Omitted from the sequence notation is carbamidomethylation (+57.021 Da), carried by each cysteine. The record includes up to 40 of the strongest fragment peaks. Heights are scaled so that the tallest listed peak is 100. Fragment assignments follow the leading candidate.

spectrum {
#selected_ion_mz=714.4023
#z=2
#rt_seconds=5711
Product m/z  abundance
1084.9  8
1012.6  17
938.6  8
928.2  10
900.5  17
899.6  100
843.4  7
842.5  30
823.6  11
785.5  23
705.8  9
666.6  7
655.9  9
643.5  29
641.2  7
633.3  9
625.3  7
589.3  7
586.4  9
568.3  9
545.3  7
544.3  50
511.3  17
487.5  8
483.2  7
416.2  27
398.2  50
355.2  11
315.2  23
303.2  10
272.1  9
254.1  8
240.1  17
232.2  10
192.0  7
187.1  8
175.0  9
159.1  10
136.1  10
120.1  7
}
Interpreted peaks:
175.0 → y1
303.2 → y3
398.2 → b4-H2O or y4-H2O
416.2 → b4 or y4
511.3 → b5-H2O
544.3 → y5
545.3 → y5 13C
568.3 → b6-H2O
586.4 → b6
625.3 → b7-H2O
643.5 → b7
785.5 → y8
842.5 → y9
843.4 → y9 13C
899.6 → y10
900.5 → y10 13C
1012.6 → y11 or b11
ID: SKAELGGGLAQLGAR
ID confidence: 98%
Modified residues: none; Elemental formula: C60H106N20O20; Precursor error: +0.6 ppm; Bond coverage: 6 of 14; Measured neutral mass: 1426.790 Da

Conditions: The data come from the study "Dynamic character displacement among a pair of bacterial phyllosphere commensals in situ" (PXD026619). The study's record names Rhizobium sp. Leaf68 and Sphingomonas sp. Leaf257. Enzyme: trypsin. Instrument used: Orbitrap Fusion. Fragmentation used: HCD. Low-resolution MS/MS; allow 0.5 m/z on fragment masses.